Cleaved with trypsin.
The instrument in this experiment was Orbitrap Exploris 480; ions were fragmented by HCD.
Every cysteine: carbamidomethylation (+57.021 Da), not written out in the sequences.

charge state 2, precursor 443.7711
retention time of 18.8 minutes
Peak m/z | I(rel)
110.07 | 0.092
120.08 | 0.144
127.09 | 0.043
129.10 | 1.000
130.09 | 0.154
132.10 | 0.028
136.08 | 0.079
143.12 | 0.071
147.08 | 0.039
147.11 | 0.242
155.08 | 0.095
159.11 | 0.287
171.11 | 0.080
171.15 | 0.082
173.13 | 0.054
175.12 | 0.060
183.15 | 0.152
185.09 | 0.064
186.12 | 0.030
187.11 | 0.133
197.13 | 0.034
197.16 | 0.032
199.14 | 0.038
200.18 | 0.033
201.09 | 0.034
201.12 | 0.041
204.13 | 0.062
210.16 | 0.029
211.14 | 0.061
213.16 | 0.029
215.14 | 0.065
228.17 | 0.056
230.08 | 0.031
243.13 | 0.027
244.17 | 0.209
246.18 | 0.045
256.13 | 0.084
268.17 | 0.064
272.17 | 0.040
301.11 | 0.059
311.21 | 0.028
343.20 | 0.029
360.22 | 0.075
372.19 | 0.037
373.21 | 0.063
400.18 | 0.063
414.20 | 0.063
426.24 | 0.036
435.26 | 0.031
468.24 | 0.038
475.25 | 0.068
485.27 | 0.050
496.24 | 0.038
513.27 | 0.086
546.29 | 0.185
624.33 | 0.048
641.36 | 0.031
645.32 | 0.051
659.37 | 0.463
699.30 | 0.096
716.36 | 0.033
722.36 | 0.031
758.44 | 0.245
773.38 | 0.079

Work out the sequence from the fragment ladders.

The precursor m/z of 443.7711 at charge 2+ translates to a neutral mass of 885.528 Da.

y ions in order from the C-terminus, measured from water plus a proton (19.018):
y1 147.11: +128.09 = K
y2 246.18: +99.07 = V
y3 360.22: +114.04 = N
y4 475.25: +115.03 = D
y5 546.29: +71.04 = A
y6 659.37: +113.08 = L/I
y7 758.44: +99.07 = V
The gap from the last y ion to the whole peptide (MH+) is 128.09, which corresponds to K

b series from the N-terminal end, starting value H+ (1.007):
b2 228.17: +227.16 = a gap consistent with K + V
b? 641.36: +413.19 = an unresolved gap
Last b ion to MH+ minus water: 227.16 = a gap consistent with K + V

The match is the peptide KVIADNVK. Its calculated mass is 885.528 Da. Telling L from I takes more than these masses.

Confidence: 99%
Peaks accounted for: 147.11 [y1], 246.18 [y2], 360.22 [y3], 475.25 [y4], 546.29 [y5], 659.37 [y6], 758.44 [y7], 228.17 [b2], 641.36 [b6], 129.10 [y1-H2O], 130.09 [y1-NH3], 343.20 [y3-NH3], 210.16 [b2-H2O], 211.14 [b2-NH3], 624.33 [b6-NH3], 200.18 [a2], 435.26 [precursor-NH3²⁺], 301.11 [int(ADN)], 400.18 [int(ADNV)], 414.20 [int(IADN)]